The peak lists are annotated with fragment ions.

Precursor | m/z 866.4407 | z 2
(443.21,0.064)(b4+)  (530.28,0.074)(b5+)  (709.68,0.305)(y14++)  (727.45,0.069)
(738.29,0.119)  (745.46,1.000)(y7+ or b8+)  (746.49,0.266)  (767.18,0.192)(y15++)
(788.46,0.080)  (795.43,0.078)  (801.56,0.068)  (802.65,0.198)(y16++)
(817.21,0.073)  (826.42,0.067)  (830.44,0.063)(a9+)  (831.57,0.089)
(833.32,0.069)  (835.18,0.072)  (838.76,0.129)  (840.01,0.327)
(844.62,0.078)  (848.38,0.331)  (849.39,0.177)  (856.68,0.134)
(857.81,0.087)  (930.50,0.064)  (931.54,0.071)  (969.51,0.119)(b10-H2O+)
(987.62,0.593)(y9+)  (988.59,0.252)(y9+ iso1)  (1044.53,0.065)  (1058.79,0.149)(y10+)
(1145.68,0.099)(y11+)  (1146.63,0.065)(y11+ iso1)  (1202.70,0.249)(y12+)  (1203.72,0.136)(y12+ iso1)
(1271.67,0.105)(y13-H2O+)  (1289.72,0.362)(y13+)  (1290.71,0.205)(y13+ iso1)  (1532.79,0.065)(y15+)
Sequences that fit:
  [Carbamidomethyl]-AADKSGSALEPSVESVK (0.70)
  other (0.30)

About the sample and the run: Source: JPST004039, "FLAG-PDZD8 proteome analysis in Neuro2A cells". The analysed material came from Mus musculus. Proteolytic enzyme: trypsin. Note that the instrument was LTQ Orbitrap. Fragments were measured at unit resolution, so match them within 0.5 m/z.